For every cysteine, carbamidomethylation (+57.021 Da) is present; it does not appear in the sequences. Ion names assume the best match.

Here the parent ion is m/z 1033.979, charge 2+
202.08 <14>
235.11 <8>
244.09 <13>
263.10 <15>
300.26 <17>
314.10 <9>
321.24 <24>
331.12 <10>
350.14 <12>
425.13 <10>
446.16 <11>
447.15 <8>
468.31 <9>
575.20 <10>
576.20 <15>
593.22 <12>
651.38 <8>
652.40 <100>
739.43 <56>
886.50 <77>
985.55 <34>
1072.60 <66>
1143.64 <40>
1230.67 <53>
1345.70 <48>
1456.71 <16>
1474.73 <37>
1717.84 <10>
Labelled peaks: y(3) = 321.24, y(4) = 468.31, y(6) = 652.40, y(7) = 739.43, y(8) = 886.50, y(9) = 985.55, y(10) = 1072.60, y(11) = 1143.64, y(12) = 1230.67, y(13) = 1345.70, y(14) = 1474.73, y(16) = 1717.84, b(2) = 263.10, b(3) = 350.14, b(5) = 593.22, y(14)-H2O = 1456.71, b(4)-NH3 = 447.15, b(5)-NH3 = 576.20, a(2) = 235.11, internal-SN = 202.08, internal-NE = 244.09
Candidates, best first:
1) FDSNEEDSASVFSPSFGLK(+4.03) 99%
Mods: a SILAC label on K19
Formula: C91H127[2H]4N21O34
Theoretical neutral mass: 2065.9418 Da
Protein: DNA topoisomerase 2-beta (TOP2B, Q02880)
Position in protein: 1464-1482
Taxon: Homo sapiens
Residues the ladder does not order: F1-D2, N4-E5, P14-S15, G17-K19

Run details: Sample origin: Homo sapiens. Experimental condition: strain: Jurkat (CD22BBz CAR clone) co-incubated with NALM6; material: cells; time: 15 min co-incubation; extract: phosphopeptides (TiO2 and Fe-NTA enrichment); fraction: high pH fraction 5. Proteolytic enzyme: trypsin. Fragmentation was carried out by HCD, with Q Exactive HF-X as the instrument.